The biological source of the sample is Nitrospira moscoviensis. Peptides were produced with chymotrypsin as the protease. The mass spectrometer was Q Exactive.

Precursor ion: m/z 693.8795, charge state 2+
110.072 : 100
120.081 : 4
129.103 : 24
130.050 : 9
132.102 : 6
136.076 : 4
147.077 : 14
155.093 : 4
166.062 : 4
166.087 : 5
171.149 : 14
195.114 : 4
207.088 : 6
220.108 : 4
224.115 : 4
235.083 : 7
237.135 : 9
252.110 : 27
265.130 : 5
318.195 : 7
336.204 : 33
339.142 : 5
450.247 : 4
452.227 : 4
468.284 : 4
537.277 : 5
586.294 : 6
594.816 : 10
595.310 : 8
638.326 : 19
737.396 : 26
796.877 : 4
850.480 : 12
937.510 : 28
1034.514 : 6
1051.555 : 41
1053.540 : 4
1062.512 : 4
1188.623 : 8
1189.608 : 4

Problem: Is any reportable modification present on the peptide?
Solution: No.

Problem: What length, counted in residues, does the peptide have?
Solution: Residues: 13.

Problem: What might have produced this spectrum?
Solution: VVHNSIVGTRGTF
Reliability: 99%

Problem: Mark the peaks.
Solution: 110.07 = immonium H | 1051.56 = y10 | 336.20 = b3 | 937.51 = y9 | 252.11 = int(HN) | 737.40 = y7 | 638.33 = y6 | 171.15 = a2 | 850.48 = y8 | 594.82 = y11(2+) | 237.14 = int(VH) | 1188.62 = y11 | 318.20 = b3-H2O | 586.29 = y11-NH3(2+) | 339.14 = int(HNS) | 537.28 = b5 | 166.09 = y1 | 450.25 = b4 | 224.12 = int(HN-CO) | 120.08 = immonium F | 452.23 = int(HNSI)

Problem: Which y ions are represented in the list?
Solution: y1, y6, y7, y8, y9, y10 and y11.